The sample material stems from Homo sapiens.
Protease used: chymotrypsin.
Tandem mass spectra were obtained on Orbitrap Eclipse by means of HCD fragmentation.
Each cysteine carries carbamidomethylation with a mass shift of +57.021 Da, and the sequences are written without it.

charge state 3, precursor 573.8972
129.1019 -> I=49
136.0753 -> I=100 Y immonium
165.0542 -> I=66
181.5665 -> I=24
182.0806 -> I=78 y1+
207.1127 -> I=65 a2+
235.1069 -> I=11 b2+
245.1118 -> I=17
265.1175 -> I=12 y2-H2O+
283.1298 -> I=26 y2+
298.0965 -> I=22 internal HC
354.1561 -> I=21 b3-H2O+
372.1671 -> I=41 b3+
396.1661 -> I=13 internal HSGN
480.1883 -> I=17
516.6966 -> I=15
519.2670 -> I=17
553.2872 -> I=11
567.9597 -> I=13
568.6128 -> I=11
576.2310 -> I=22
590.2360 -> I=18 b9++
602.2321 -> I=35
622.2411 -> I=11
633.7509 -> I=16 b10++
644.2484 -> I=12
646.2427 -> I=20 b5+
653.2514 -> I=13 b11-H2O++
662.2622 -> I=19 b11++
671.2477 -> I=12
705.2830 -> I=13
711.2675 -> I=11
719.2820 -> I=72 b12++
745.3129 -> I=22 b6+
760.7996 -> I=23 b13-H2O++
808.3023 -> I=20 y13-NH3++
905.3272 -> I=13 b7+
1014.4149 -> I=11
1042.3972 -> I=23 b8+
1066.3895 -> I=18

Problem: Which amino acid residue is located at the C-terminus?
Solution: Y (tyrosine).

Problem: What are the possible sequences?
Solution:
  SFHCNVCHHSGNTY [0.99]

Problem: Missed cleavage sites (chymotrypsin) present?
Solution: Total missed: 1 (after F2).

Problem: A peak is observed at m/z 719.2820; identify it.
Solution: m/z 719.2820: b12++, the first 12 residues (SFHCNVCHHSGN), charge 2+.

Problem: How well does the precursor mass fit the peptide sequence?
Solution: The expected m/z is 573.8965, making the error +1.1 ppm.